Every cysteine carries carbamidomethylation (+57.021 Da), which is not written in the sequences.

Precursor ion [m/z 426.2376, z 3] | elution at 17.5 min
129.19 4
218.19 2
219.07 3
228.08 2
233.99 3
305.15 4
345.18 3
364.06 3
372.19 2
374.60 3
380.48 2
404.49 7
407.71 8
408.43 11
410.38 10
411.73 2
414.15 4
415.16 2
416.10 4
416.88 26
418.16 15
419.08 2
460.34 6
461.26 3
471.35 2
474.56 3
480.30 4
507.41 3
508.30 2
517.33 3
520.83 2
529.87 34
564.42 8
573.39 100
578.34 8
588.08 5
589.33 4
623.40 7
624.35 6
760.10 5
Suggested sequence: MSVQKDAVLSAK
How sure: secure, 99%
Next best: none close
Formula: C54H97N15O18S | Theoretical neutral mass: 1275.6857 Da | Precursor error: +4.1 ppm | Intensity explained: 52% | Cleavages seen: 8 of 11 | Species: Trichococcus patagoniensis | Neutral mass: 1275.691 Da | Residues the ladder does not order: Q4-D6, A11-K12
Fragment matches: 218.19 is y2 +AK, 305.15 is y3 +S, 418.16 is y4 +L, 517.33 is y5 +V, 480.30 is y9^2, 529.87 is y10^2 +V, 573.39 is y11^2 +S, 219.07 is b2 +MS, 345.18 is b6^2, 419.08 is y4 iso1

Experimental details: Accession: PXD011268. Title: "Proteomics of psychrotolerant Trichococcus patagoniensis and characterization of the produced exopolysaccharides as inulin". The sample is from Trichococcus patagoniensis. The proteins had been digested by trypsin. The measurements used LTQ Orbitrap as the mass spectrometer and CID for fragmentation. Fragments were measured at unit resolution, so match them within 0.5 m/z.